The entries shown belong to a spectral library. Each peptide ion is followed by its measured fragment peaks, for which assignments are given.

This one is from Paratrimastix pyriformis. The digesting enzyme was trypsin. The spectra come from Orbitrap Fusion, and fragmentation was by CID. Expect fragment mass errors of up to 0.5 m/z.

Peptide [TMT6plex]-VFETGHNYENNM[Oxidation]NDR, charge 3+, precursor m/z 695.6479
303.22, 38
436.74, 102
450.70, 134 = b6²⁺
493.84, 33
498.92, 38 = b7-H2O²⁺
507.77, 302 = b7²⁺
508.71, 34
575.36, 45
589.37, 137 = b8²⁺
605.32, 101 = b3
645.69, 104
653.88, 116 = b9²⁺
661.97, 66 = y10²⁺
663.10, 52
664.12, 35
665.24, 48 = y5
668.64, 432
673.57, 59
674.35, 999
675.64, 62
680.59, 23
684.15, 194
686.40, 34
715.20, 23
740.79, 67 = y12²⁺
763.38, 150 = b5
764.41, 35 = b5+i
767.84, 31 = b11²⁺
779.24, 83 = y6
844.28, 30
859.45, 65
891.11, 76
891.89, 66
900.44, 50 = b6
908.25, 85 = y7
947.55, 51
955.97, 77 = b14²⁺
1007.48, 24
1071.76, 105
1185.55, 74 = y9
ID confidence: very high, 99%

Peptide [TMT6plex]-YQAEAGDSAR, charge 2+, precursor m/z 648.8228
230.24, 81
333.27, 630 = y3
334.21, 52
365.32, 48 = a1
393.29, 134 = b1
493.35, 33 = a2
521.31, 126 = b2
564.32, 40 = a3
576.24, 320 = y6
592.30, 135 = b3
595.63, 71
596.26, 815
617.21, 130
624.75, 34
627.89, 64
630.88, 54
633.92, 45
639.95, 291 = p-H2O²⁺
693.40, 53 = a4
705.31, 55 = y7
721.36, 428 = b4
722.47, 38 = b4+i
776.35, 130 = y8
792.43, 155 = b5
849.42, 44 = b6
867.33, 41
886.24, 38
887.39, 43 = y9-NH3
904.41, 163 = y9
964.45, 999 = b7
966.14, 45
1051.57, 108 = b8
1067.56, 97
1122.67, 102 = b9
1138.59, 63
1139.52, 68
1140.59, 117
1141.63, 142
1142.46, 102
1143.17, 29
ID confidence: very high, 99%